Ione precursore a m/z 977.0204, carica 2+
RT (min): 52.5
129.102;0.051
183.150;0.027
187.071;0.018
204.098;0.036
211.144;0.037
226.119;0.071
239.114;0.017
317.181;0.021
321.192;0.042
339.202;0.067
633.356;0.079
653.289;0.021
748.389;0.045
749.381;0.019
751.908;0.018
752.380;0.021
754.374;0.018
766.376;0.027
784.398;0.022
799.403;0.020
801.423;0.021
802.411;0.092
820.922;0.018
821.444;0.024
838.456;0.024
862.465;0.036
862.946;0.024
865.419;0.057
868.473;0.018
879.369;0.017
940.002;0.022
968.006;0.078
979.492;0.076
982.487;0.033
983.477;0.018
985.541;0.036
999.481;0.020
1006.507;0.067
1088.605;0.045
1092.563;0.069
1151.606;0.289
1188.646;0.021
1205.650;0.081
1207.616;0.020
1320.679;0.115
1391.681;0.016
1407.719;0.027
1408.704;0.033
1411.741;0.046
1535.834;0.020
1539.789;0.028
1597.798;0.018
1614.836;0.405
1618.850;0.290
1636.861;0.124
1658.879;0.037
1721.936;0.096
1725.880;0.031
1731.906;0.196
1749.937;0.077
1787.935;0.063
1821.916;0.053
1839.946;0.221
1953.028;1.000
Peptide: IPQPSNEVNLLDSKTIQG - 99%
Modified residues: none
Molecular formula: C84H141N23O30
Error: +2.4 ppm
Explained intensity: 75%
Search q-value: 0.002
Species: Homo sapiens
Precursor neutral mass: 1952.026 Da
Order not fixed by the main ion series: P4-E7, Q17-G18
Peak annotations: a2 (183.150) | y2-NH3 (187.071) | y2 (204.098) | b2 (211.144) | PQ internal (226.119) | y3 (317.181) | b3-H2O (321.192) | b3 (339.202) | y6 (633.356) | PQPSNE internal (653.289) | y7 (748.389) | b7 (766.376) | y15-NH3++ (799.403) | y16-H2O++ (862.946) | precursor-H2O++ (968.006) | b9 (979.492) | y10 (1088.605) | b10 (1092.563) | b11-NH3 (1188.646) | b11 (1205.650) | b12 (1320.679) | b13 (1407.719) | b14 (1535.834) | y15-NH3 (1597.798) | y15 (1614.836) | b15-H2O (1618.850) | b15 (1636.861) | a16 (1721.936) | y16-NH3 (1725.880) | b16-H2O (1731.906) | b16 (1749.937) | y17-H2O (1821.916) | y17 (1839.946) | precursor (1953.028)

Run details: Origin (species): Homo sapiens. Sample conditions: strain: C1R.B*07:02; material: B-lymphoblastoid cells; genotype: transfected with HLA-B*07:02; treatment: uninfected; extract: HLA class I peptides immunopurified with W6/32 antibody; fraction: pool 8. Undigested sample; no protease applied. Note that the instrument was Q Exactive.